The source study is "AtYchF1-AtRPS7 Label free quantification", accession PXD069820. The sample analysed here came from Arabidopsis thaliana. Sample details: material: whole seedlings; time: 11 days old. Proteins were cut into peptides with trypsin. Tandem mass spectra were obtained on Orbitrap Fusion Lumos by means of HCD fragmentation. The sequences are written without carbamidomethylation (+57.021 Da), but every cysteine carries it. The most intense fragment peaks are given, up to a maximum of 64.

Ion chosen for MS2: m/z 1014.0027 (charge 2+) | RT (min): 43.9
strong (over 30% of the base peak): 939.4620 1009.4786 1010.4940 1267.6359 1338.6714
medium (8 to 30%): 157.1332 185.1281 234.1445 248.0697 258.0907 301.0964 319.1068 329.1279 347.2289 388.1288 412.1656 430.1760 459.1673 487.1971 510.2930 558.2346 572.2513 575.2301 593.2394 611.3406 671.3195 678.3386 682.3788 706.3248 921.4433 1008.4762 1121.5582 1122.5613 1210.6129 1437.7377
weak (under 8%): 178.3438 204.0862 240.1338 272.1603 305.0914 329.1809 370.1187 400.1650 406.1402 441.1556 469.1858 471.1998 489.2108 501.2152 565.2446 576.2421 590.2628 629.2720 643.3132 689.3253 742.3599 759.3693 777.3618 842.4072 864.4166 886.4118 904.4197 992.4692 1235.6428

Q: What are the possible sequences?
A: AISCGTVAGSLAPCATYLSK
Confidence: firm

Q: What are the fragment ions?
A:
157.1332,a2
185.1281,b2
234.1445,y2
248.0697,int SC
258.0907,int PC
272.1603,b3
301.0964,int CGT-H2O
305.0914,int SCG
319.1068,int CGT
329.1279,int APC
329.1809,int GTVA
347.2289,y3
400.1650,int APCA
406.1402,int SCGT
430.1760,int PCAT
471.1998,b5-H2O
489.2108,b5
510.2930,y4
572.2513,b6-H2O
590.2628,b6
593.2394,int PCATY
611.3406,y5
671.3195,b7-H2O
682.3788,y6
689.3253,b7
706.3248,int PCATYL
742.3599,b8-H2O
842.4072,y7
886.4118,b10-H2O
904.4197,b10
921.4433,y8-H2O
939.4620,y8
1010.4940,y9
1210.6129,y11
1267.6359,y12
1338.6714,y13
1437.7377,y14

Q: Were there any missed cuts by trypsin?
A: No, none.

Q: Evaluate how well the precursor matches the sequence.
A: +2.2 ppm, based on a calculated m/z of 1014.0005.

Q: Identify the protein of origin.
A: Non-specific lipid-transfer protein 3 (LTP3, Q9LLR7), residues 24 to 43.

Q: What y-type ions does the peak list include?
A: y2, y3, y4, y5, y6, y7, y8, y9, y11, y12, y13 and y14.